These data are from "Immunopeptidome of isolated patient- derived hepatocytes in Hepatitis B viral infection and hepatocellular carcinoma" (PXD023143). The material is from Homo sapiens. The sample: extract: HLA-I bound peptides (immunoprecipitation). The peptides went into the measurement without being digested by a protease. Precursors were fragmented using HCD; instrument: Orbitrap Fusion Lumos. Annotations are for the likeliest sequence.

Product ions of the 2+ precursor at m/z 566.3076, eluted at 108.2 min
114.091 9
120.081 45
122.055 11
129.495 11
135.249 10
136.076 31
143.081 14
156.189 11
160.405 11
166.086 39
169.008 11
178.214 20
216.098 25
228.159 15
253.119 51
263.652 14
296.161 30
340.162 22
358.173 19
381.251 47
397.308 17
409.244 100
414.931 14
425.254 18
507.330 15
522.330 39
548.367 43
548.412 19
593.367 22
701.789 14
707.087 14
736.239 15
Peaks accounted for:
- 166.086: y_1
- 253.119: y_2
- 296.161: b_3
- 409.244: b_4
- 522.330: b_5
- 593.367: b_6
- 381.251: a_4
- 143.081: int(AA)
- 216.098: int(SQ)
- 358.173: int(AASQ)
- 120.081: F immonium
Match: (-17.03)-QLALIAASQSF
Est. probability: 99%
Modifications: cyclisation to pyroglutamate on the N-terminus
Elemental formula: C52H82N12O16
Theoretical neutral mass: 1130.5972 Da
Explained intensity: 56%
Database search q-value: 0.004
Protein: Talin-1 (TLN1, Q9Y490)
Measured neutral mass: 1130.601 Da
Stretches of unproven order: Q1-A3, A7-Q9